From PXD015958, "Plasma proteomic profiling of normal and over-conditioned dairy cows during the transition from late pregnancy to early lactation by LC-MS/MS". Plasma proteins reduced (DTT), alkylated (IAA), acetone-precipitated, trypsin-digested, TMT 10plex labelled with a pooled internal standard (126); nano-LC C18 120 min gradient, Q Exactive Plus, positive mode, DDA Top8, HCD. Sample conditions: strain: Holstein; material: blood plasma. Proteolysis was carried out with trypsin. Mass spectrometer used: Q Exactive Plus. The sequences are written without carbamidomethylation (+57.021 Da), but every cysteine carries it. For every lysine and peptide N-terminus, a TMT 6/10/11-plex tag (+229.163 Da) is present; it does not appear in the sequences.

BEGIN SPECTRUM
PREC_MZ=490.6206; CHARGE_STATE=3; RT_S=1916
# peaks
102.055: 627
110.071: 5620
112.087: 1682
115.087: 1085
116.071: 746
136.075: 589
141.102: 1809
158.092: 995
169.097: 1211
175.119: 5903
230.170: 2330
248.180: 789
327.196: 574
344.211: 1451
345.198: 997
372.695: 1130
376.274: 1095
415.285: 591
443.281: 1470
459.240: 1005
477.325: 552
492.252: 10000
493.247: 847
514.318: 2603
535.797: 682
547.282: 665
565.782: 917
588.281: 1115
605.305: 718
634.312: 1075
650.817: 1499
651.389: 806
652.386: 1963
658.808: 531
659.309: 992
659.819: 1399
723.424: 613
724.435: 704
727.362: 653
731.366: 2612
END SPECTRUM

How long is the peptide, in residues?
10 amino acid residues.

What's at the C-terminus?
It is lysine (K).

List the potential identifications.
1. NVAHPASSTK, very high, 99%

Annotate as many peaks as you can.
110.071 -> imm(H); 230.170 -> tag ion; 344.211 -> b1; 376.274 -> y1; 415.285 -> a2; 443.281 -> b2; 477.325 -> y2; 514.318 -> b3; 651.389 -> b4

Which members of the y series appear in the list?
y1 and y2.